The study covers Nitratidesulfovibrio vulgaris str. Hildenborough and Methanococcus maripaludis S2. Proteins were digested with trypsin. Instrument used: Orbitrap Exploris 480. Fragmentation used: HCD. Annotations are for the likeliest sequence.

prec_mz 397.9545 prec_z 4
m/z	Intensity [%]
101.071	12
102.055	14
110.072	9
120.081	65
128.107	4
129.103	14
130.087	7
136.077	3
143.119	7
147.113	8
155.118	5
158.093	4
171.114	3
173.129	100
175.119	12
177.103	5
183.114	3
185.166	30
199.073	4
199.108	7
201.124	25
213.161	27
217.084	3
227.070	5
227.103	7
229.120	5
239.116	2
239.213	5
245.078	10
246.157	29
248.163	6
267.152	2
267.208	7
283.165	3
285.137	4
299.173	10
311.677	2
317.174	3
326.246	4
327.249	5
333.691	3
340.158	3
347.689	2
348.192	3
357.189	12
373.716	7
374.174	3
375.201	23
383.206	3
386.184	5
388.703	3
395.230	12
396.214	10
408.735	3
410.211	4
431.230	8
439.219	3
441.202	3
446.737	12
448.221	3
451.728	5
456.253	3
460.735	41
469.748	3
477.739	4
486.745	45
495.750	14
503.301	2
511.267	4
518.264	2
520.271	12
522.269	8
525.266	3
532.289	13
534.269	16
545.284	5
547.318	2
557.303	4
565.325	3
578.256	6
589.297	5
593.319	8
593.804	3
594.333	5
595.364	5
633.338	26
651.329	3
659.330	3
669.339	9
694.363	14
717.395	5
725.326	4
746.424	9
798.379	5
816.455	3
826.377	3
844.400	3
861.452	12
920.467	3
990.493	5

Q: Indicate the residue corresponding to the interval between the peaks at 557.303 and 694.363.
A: Gap of 137.060 observed, consistent with residue mass 137.059 for histidine (H).

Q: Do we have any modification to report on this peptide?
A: None to report.

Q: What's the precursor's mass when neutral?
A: The value is 1587.789 Da, the product of (m/z − 1.00728) and 4.

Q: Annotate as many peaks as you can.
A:
  102.055 immonium E
  110.072 immonium H
  120.081 immonium F
  158.093 y1-NH3
  175.119 y1
  246.157 y2
  347.689 b6++
  357.189 y3-H2O
  374.174 int. PEF
  375.201 y3
  396.214 b7++
  439.219 y7-H2O++
  448.221 y7++
  451.728 b8-H2O++
  460.735 b8++
  522.269 y4
  525.266 b9-H2O++
  534.269 b9++
  557.303 b5
  651.329 y5-H2O
  659.330 y10++
  669.339 y5
  694.363 b6
  798.379 y6
  920.467 b8

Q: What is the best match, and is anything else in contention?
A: {"TGLERHPEFFEAR": "99%"}
Probably co-isolated: TVEDITHFTK (3+), giving y1 147.113, b2 201.124, y2 248.163, y3 395.230, y4 532.289, y5 633.338, y6 746.424, y7 861.452, y8 990.493